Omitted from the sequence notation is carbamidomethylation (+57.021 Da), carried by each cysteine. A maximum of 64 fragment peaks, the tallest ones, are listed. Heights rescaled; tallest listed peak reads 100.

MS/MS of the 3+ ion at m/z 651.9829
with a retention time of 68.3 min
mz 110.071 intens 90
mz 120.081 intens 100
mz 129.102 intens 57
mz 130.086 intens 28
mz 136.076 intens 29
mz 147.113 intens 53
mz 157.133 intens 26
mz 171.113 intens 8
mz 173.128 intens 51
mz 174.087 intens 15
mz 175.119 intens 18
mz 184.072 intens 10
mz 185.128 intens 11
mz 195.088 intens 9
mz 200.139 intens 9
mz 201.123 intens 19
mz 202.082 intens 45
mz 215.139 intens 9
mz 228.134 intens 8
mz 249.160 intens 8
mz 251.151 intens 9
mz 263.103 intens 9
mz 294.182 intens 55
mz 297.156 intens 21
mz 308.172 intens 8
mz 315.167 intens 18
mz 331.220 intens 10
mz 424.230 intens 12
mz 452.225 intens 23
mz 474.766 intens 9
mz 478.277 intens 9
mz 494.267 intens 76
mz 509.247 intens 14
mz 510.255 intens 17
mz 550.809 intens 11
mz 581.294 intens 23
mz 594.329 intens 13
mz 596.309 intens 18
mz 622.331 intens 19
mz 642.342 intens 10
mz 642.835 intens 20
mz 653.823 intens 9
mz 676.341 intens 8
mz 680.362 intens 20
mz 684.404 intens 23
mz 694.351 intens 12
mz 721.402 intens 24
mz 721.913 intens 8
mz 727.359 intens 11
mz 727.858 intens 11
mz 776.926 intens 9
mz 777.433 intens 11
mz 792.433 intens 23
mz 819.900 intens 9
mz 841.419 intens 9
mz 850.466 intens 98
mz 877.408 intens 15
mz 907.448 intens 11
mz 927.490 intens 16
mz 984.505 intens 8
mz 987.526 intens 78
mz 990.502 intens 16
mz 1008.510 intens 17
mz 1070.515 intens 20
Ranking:
1. SLDNAFDAGDLLEFDRR - 95%
Chemical formula: C84H128N24O30; Monoisotopic mass: 1952.9228 Da; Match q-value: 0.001; Neutral mass: 1952.927 Da; Cleavage: one end was not made by the enzyme; Order taken from the database: S1-L2, N4-A5, A8-D10, L11-D15
Peak labels: 120.081 immonium F, 173.128 a2, 175.119 y1, 201.123 b2, 331.220 y2, 474.766 y7^2+, 596.309 y10^2+, 653.823 y11^2+, 727.359 y12^2+, 727.858 y12^2+ iso1, 819.900 y14^2+, 877.408 y15^2+

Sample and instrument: Digestion: trypsin. Acquisition details: instrument Orbitrap Exploris 480, fragmentation HCD.